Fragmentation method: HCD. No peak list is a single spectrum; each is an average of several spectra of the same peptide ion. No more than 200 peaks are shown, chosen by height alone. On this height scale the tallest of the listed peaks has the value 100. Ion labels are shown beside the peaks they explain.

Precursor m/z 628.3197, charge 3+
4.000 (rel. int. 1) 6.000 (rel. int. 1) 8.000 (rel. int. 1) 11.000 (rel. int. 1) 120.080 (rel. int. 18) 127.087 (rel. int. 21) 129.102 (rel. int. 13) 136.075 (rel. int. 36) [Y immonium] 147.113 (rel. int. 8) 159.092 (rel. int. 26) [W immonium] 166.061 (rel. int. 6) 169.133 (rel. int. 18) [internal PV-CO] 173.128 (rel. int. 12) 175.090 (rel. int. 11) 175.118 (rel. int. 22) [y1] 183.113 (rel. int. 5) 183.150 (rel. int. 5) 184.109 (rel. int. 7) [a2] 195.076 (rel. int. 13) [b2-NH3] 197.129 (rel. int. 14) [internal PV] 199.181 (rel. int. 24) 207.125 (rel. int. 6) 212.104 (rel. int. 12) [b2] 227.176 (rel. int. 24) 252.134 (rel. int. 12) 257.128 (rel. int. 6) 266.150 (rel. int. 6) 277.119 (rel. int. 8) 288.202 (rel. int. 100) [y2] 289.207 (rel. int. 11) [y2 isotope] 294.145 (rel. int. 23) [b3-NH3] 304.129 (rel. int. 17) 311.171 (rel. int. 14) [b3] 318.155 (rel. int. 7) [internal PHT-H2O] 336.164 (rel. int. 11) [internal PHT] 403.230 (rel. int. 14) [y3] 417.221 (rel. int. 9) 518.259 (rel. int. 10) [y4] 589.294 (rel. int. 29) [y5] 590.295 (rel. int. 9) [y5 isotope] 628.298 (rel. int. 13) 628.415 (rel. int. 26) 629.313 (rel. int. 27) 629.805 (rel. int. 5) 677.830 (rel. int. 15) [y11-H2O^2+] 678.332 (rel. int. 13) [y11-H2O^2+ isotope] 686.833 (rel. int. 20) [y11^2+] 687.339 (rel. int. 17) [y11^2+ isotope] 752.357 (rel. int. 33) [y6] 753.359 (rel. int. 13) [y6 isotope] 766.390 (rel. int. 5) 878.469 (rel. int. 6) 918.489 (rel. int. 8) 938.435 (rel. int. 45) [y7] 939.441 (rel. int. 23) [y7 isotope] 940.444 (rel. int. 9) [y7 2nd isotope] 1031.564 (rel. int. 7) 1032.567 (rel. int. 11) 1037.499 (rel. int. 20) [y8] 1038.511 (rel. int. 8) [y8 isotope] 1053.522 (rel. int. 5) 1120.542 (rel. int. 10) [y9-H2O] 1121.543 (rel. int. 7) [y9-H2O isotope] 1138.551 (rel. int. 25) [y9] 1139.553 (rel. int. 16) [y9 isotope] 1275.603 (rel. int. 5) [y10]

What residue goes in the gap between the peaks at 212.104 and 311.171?
Gap of 99.067 observed, consistent with residue mass 99.068 for valine (V).

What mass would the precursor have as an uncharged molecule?
M = (m/z − 1.00728) × 3 = 1881.937 Da.

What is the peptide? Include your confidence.
NPVSIPHTVWYADDIR - 99%

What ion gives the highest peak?
The ion observed at m/z 288.202 is y2. It represents the last 2 residues (IR), charge 1+.

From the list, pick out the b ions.
b2 and b3.